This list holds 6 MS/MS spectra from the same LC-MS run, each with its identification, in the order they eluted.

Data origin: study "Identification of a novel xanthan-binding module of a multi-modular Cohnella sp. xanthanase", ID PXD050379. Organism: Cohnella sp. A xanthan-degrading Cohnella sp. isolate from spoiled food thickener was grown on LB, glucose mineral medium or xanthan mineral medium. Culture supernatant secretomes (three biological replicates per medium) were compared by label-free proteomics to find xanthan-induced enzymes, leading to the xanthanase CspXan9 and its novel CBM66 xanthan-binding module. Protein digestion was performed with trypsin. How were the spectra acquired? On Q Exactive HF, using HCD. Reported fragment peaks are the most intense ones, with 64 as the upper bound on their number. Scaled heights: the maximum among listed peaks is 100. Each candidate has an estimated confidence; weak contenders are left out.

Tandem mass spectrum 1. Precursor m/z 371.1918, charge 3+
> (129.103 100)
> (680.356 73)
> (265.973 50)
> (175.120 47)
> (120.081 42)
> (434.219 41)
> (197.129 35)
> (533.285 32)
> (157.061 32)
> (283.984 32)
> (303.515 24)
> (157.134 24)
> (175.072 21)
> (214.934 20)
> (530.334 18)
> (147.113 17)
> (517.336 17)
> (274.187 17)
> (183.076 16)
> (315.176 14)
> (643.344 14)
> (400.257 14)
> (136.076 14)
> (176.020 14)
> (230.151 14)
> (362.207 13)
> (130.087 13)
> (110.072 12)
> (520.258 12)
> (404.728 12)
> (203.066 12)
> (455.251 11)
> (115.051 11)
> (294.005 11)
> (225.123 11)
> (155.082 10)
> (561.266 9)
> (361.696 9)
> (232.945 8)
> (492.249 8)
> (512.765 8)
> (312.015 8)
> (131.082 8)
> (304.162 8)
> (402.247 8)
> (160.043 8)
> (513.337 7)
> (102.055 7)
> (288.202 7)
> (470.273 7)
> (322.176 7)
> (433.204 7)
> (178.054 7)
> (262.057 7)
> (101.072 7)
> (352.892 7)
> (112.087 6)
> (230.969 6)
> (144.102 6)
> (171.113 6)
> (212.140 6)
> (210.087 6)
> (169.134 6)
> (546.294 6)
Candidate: SDTKFVC(+57.02)VR [99%]
Theoretical neutral mass: 1110.5492 Da
Matched intensity: 31%
Bonds covered: 8 of 8
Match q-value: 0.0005
Peak annotations: 112.09 is imm(R-NH3) | 120.08 is imm(F) | 175.07 is a2 | 175.12 is y1 | 203.07 is b2 | 274.19 is y2 | 404.73 is y6^2 | 434.22 is y3 | 455.25 is y7^2 | 512.77 is y8^2 | 533.29 is y4 | 561.27 is b5-H2O | 680.36 is y5

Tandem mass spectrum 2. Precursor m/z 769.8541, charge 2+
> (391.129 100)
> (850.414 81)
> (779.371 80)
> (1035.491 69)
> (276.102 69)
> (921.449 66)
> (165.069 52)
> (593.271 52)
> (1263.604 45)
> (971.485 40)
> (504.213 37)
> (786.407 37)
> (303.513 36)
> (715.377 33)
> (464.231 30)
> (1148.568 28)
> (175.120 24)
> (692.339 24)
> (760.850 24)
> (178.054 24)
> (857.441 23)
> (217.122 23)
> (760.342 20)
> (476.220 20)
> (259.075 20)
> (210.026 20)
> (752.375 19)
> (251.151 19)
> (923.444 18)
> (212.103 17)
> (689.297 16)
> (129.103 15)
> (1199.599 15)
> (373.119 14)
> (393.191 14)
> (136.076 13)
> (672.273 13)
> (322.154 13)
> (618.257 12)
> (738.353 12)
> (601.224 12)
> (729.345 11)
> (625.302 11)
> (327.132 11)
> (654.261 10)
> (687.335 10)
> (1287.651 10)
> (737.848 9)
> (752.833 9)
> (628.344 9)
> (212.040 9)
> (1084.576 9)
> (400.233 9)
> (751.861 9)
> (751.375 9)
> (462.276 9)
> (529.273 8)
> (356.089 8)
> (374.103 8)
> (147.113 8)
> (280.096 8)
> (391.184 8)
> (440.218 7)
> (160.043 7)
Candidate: M(+15.99)QDLNAASVEAAM(+15.99)R [99%]
Theoretical neutral mass: 1537.6865 Da
Matched intensity: 72%
Bonds covered: 12 of 13
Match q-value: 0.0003
Peak annotations: 175.12 is y1 | 212.10 is b2-CH4SO | 259.08 is b2-NH3 | 276.10 is b2 | 322.15 is y2 | 327.13 is b3-CH4SO | 373.12 is b3-H2O | 374.10 is b3-NH3 | 391.13 is b3 | 393.19 is y3 | 400.23 is y4-CH4SO | 440.22 is b4-CH4SO | 464.23 is y4 | 476.22 is a4 | 504.21 is b4 | 529.27 is y5-CH4SO | 593.27 is y5 | 601.22 is b5-NH3 | 618.26 is b5 | 628.34 is y6-CH4SO | 672.27 is b6-NH3 | 687.34 is y13-H2O^2 | 689.30 is b6 | 692.34 is y6 | 715.38 is y7-CH4SO | 737.85 is parent-CH4SO^2 | 738.35 is parent-CH4SO^2 iso1 | 760.34 is b7 | 760.85 is parent-H2O^2 | 779.37 is y7 | 786.41 is y8-CH4SO | 850.41 is y8 | 921.45 is y9 | 1035.49 is y10 | 1084.58 is y11-CH4SO | 1148.57 is y11 | 1199.60 is y12-CH4SO | 1263.60 is y12

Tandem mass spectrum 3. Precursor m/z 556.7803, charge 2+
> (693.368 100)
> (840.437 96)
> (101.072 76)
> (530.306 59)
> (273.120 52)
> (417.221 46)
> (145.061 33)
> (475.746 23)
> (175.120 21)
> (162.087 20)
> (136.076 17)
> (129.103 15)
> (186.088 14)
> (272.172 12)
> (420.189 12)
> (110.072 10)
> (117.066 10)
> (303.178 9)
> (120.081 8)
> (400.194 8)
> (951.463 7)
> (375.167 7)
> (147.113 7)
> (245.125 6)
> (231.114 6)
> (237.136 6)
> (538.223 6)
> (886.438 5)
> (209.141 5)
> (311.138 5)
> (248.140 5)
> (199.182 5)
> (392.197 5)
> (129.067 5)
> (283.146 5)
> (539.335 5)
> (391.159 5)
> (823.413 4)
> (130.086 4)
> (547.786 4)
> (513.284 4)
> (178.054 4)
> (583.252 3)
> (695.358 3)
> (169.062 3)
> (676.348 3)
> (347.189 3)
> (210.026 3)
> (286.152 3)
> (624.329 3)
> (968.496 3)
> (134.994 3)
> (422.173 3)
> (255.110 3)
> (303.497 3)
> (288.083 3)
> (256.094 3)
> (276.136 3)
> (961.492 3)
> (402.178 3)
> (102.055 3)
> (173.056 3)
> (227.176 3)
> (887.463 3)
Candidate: SGQFYINQR [99%]
Theoretical neutral mass: 1111.5411 Da
Matched intensity: 76%
Bonds covered: 7 of 8
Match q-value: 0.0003
Peak annotations: 101.07 is imm(Q) | 117.07 is a2 | 120.08 is imm(F) | 136.08 is imm(Y) | 145.06 is b2 | 175.12 is y1 | 186.09 is int GQ | 245.13 is a3 | 248.14 is int QF-CO | 255.11 is b3-H2O | 256.09 is b3-NH3 | 273.12 is b3 | 276.14 is int QF | 283.15 is int FY-CO | 286.15 is y2-NH3 | 303.18 is y2 | 311.14 is int FY | 347.19 is y5^2 | 400.19 is y3-NH3 | 402.18 is b4-H2O | 417.22 is y3 | 420.19 is b4 | 513.28 is y4-NH3 | 530.31 is y4 | 583.25 is b5 | 676.35 is y5-NH3 | 693.37 is y5 | 823.41 is y6-NH3 | 840.44 is y6 | 951.46 is y7-NH3 | 968.50 is y7

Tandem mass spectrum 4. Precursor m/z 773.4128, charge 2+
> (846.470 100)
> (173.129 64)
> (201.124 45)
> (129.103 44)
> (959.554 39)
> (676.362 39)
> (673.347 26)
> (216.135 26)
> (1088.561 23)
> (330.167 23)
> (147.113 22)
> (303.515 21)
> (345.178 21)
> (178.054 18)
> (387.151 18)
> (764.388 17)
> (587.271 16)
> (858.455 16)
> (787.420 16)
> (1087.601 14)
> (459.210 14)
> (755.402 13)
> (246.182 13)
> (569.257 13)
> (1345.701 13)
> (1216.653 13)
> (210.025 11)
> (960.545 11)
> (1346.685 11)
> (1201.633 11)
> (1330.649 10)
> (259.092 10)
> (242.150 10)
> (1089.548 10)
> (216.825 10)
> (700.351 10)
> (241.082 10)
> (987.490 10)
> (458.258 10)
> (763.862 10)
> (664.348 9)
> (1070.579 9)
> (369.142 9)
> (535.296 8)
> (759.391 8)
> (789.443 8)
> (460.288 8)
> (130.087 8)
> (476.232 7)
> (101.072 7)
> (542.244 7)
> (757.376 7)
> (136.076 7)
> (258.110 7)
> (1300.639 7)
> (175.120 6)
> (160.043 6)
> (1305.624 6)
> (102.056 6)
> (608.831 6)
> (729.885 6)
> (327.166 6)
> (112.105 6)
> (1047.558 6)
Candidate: SIEEQIGISENAKK [99%]
Theoretical neutral mass: 1544.8046 Da
Matched intensity: 64%
Bonds covered: 10 of 13
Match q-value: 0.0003
Peak annotations: 101.07 is imm(Q) | 102.06 is imm(E) | 129.10 is y1-H2O | 130.09 is y1-NH3 | 147.11 is y1 | 173.13 is a2 | 201.12 is b2 | 241.08 is int EE-H2O | 242.15 is int QI | 258.11 is int EQ | 259.09 is int EE | 330.17 is b3 | 369.14 is int EEQ-H2O | 387.15 is int EEQ | 459.21 is b4 | 460.29 is y4 | 535.30 is y10-H2O^2 | 569.26 is b5-H2O | 587.27 is b5 | 608.83 is y11^2 | 664.35 is y12-H2O^2 | 673.35 is y12^2 | 676.36 is y6 | 700.35 is b6 | 729.89 is y13^2 | 757.38 is b7 | 789.44 is y7 | 846.47 is y8 | 959.55 is y9 | 1070.58 is y10-NH3 | 1087.60 is y10 | 1216.65 is y11 | 1345.70 is y12

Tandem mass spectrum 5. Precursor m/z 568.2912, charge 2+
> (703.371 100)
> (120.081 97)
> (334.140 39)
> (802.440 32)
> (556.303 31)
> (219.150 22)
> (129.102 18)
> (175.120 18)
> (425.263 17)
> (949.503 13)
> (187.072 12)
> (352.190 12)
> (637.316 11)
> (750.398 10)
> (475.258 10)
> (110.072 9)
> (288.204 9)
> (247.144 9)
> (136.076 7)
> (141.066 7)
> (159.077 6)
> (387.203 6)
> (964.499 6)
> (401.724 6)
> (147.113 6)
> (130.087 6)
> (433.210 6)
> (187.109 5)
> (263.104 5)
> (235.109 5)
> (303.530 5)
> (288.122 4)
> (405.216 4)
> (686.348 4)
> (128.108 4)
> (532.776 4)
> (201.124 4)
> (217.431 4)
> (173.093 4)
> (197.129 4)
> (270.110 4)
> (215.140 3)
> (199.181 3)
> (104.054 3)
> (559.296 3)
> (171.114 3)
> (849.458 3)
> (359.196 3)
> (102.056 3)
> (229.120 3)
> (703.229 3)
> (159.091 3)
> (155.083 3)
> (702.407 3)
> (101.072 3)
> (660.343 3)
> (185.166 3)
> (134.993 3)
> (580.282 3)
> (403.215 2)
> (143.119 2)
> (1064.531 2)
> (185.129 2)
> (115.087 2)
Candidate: ADFVFMHLR [99%]
Theoretical neutral mass: 1134.5644 Da
Matched intensity: 74%
Bonds covered: 8 of 8
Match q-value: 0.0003
Peak annotations: 104.05 is imm(M) | 110.07 is imm(H) | 120.08 is imm(F) | 159.08 is a2 | 175.12 is y1 | 187.07 is b2 | 219.15 is int FV-CO | 235.11 is int DF-CO | 247.14 is int FV | 263.10 is int DF | 288.20 is y2 | 334.14 is b3 | 352.19 is y5^2 | 401.72 is y6^2 | 405.22 is a4 | 425.26 is y3 | 433.21 is b4 | 475.26 is y7^2 | 532.78 is y8^2 | 556.30 is y4 | 580.28 is b5 | 686.35 is y5-NH3 | 703.37 is y5 | 802.44 is y6 | 949.50 is y7 | 1064.53 is y8

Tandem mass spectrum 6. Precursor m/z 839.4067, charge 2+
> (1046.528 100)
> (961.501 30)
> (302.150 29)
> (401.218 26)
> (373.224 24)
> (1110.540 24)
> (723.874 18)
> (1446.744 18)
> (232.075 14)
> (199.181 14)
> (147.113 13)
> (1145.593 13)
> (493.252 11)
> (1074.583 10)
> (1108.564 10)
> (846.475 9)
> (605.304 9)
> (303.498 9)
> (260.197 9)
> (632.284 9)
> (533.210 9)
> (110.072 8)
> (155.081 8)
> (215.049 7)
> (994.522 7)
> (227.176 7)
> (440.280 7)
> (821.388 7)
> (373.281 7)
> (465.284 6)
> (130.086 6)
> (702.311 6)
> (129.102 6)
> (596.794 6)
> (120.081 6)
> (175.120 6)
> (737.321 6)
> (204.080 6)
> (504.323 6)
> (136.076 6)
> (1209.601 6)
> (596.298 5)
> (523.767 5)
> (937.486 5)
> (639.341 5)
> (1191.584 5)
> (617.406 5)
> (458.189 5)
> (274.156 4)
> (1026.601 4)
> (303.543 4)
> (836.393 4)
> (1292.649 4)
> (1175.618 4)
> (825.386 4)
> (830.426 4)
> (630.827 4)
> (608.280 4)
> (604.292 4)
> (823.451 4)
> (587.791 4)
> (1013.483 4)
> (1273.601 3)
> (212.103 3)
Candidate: AC(+57.02)PGFVPLVEDGNFR [99%]
Theoretical neutral mass: 1676.7981 Da
Matched intensity: 46%
Bonds covered: 9 of 14
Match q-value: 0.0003
Peak annotations: 120.08 is imm(F) | 175.12 is y1 | 204.08 is a2 | 232.08 is b2 | 302.15 is int PGF | 401.22 is int PGFV | 493.25 is y4 | 523.77 is y9^2 | 533.21 is b5 | 604.29 is a6 | 608.28 is y5 | 632.28 is b6 | 723.87 is y13^2 | 737.32 is y6 | 836.39 is y7 | 1046.53 is y9 | 1145.59 is y10 | 1292.65 is y11 | 1446.74 is y13